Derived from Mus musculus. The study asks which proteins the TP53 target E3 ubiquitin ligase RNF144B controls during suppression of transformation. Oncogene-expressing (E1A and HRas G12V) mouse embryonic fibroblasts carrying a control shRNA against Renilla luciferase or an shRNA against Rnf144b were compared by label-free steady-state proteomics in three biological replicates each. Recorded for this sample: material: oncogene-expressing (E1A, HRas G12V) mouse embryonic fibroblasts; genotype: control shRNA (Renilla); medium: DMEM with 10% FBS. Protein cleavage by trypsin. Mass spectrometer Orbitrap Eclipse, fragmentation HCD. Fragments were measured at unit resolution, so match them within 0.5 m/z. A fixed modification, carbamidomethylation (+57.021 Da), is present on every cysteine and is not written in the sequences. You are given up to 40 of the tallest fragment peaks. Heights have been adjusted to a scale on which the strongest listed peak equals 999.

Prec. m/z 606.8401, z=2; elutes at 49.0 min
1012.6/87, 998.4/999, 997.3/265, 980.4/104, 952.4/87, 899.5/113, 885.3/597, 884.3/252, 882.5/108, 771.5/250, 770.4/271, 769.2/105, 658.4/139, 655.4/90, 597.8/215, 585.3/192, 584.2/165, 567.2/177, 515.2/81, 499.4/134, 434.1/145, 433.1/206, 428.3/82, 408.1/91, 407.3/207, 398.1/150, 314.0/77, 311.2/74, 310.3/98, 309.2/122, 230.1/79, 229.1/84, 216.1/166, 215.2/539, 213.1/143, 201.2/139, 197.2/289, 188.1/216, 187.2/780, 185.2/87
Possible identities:
- EALQLFIHNK | strong, 90%
Molecular formula: C56H89N15O15; Calculated mass: 1211.6663 Da; Share of listed intensity explained: 17%; Bond coverage: 6 of 9; Source protein: Procollagen-lysine,2-oxoglutarate 5-dioxygenase 2 (Plod2, Q9R0B9); Protein positions: 326-335; Measured neutral mass: 1211.666 Da; Residues whose order the peaks leave open: E1-A2, F6-I7, N9-K10
Peak annotations: 201.2 (b_2) | 314.0 (b_3) | 398.1 (y_3) | 597.8 (prec-H2O++) | 658.4 (y_5) | 771.5 (y_6) | 882.5 (y_7-NH3) | 899.5 (y_7) | 952.4 (b_8) | 1012.6 (y_8)